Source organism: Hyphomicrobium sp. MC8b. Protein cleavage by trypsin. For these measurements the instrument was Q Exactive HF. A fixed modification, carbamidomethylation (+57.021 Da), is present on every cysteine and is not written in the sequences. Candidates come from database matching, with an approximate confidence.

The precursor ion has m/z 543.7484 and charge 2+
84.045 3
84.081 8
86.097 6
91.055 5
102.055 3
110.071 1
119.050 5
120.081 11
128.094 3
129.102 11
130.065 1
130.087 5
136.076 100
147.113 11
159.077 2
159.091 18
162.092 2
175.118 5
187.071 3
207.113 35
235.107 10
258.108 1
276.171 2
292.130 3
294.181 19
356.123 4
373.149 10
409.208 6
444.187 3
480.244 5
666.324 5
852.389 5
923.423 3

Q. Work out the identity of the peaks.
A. y_1 +K at 147.113 | y_2 +F at 294.181 | y_3 +D at 409.208 | y_4 +A at 480.244 | y_5 +W at 666.324 | y_7 +GE at 852.389 | y_8 +A at 923.423 | b_2 +YA at 235.107 | b_3 +G at 292.130 | y_1-18 at 129.102 | y_1-17 at 130.087 | y_2-18 at 276.171 | a_2 at 207.113 | internal GE-28 at 159.077 | internal GE at 187.071 | internal AGE at 258.108 | internal GEW at 373.149 | internal AGEW at 444.187 | Imm-E-18 at 84.045 | Imm-K-17 at 84.081 | Imm-E at 102.055 | Imm-F at 120.081 | Imm-Y at 136.076 | Imm-W at 159.091

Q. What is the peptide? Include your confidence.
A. YAGEWADFK (99%)